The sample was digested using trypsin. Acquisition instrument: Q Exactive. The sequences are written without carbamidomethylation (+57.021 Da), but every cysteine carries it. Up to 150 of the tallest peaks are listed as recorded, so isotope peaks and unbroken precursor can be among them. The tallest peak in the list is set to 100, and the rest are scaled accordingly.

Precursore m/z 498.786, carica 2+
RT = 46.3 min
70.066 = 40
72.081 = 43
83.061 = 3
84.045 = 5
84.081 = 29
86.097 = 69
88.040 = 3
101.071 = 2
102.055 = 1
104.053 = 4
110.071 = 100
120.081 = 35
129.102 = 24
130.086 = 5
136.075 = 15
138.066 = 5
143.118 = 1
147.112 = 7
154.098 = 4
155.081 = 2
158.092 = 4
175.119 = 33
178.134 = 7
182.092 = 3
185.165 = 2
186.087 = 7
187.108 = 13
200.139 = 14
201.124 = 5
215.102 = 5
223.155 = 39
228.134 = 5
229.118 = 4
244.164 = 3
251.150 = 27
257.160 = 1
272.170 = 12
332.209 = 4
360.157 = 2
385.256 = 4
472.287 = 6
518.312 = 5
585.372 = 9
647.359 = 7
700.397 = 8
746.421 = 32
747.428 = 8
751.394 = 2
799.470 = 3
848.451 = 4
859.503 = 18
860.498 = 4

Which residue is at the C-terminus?
Residue: arginine (R).

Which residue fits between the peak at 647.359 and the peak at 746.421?
Peak-to-peak difference 99.062; matches valine (V), residue mass 99.068.

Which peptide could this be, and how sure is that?
HLVEMLVR, probability 99%

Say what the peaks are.
175.12	y1
518.31	y4
647.36	y5
746.42	y6
859.50	y7
251.15	b2
158.09	y1-NH3
257.16	y2-NH3
332.21	b3-H2O
223.16	a2
201.12	internal-VE-CO
229.12	internal-VE
360.16	internal-VEM
72.08	imm V
84.05	imm E-H2O
86.10	imm L/I
102.06	imm E
104.05	imm M
110.07	imm H
747.43	y6 isotope
860.50	y7 isotope

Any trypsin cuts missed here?
None were missed.